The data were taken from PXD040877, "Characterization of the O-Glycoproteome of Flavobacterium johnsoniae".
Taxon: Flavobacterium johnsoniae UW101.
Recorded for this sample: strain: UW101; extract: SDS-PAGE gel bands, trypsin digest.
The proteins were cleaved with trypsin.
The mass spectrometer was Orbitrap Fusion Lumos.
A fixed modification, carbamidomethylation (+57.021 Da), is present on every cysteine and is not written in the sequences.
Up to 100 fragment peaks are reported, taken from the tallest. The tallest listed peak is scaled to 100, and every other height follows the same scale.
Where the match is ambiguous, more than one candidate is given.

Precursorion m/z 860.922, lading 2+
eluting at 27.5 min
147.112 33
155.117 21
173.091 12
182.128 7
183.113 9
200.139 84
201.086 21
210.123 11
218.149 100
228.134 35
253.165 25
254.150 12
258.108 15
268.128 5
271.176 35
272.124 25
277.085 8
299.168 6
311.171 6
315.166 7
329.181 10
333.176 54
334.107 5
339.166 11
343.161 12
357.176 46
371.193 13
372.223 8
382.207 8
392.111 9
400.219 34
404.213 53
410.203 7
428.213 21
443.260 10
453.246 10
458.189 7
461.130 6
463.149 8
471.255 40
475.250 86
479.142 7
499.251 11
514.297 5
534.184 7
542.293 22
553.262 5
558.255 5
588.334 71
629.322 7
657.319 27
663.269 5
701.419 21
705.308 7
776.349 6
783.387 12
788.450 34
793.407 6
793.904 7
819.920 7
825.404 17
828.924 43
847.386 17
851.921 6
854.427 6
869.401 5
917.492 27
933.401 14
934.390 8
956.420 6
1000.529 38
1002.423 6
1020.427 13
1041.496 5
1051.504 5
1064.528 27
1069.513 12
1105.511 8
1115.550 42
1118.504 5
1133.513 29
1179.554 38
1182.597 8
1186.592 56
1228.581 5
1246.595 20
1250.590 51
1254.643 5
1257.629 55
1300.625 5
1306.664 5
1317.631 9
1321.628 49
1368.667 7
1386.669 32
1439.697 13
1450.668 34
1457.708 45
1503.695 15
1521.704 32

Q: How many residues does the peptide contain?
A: Peptide length = 17 residues.

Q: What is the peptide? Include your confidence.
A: AKAEAADM[Oxidation]ESILAADAK
Probability correct: 99%
Other candidates: nothing close

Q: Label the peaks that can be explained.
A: 147.112 -> y1 | 173.091 -> int(AE-CO) | 182.128 -> b2-H2O | 183.113 -> b2-NH3 | 200.139 -> b2 | 201.086 -> int(AE) | 218.149 -> y2 | 253.165 -> b3-H2O | 254.150 -> b3-NH3 | 258.108 -> int(AAD) | 271.176 -> b3 | 272.124 -> int(AEA) | 277.085 -> int(M[Oxidation]E) | 311.171 -> int(KAE-H2O) | 315.166 -> y3-H2O | 329.181 -> int(KAE) | 333.176 -> y3 | 334.107 -> int(ADM[Oxidation]) | 343.161 -> int(AEAA) | 371.193 -> int(LAAD) | 372.223 -> a4 | 382.207 -> b4-H2O | 392.111 -> int(DM[Oxidation]E) | 400.219 -> b4 | 404.213 -> y4 | 443.260 -> a5 | 453.246 -> b5-H2O | 463.149 -> int(ADM[Oxidation]E) | 471.255 -> b5 | 475.250 -> y5 | 479.142 -> int(DM[Oxidation]ES) | 514.297 -> a6 | 542.293 -> b6 | 558.255 -> b11-H2O^2 | 588.334 -> y6 | 629.322 -> a7 | 657.319 -> b7 | 701.419 -> y7 | 788.450 -> y8 | 793.407 -> y16-CH4SO^2 | 793.904 -> y16-CH4SO^2 isotope | 825.404 -> y16^2 | 828.924 -> precursor-CH4SO^2 | 851.921 -> precursor-H2O^2 | 869.401 -> b9-CH4SO | 917.492 -> y9 | 933.401 -> b9 | 1000.529 -> y10-CH4SO | 1002.423 -> b10-H2O | 1020.427 -> b10 | 1064.528 -> y10 | 1069.513 -> b11-CH4SO | 1105.511 -> a11 | 1115.550 -> y11-CH4SO | 1133.513 -> b11 | 1179.554 -> y11 | 1182.597 -> b12-CH4SO | 1186.592 -> y12-CH4SO | 1228.581 -> b12-H2O | 1246.595 -> b12 | 1250.590 -> y12 | 1257.629 -> y13-CH4SO | 1317.631 -> b13 | 1321.628 -> y13 | 1386.669 -> y14-CH4SO | 1439.697 -> b15-CH4SO | 1450.668 -> y14 | 1457.708 -> y15-CH4SO | 1503.695 -> b15 | 1521.704 -> y15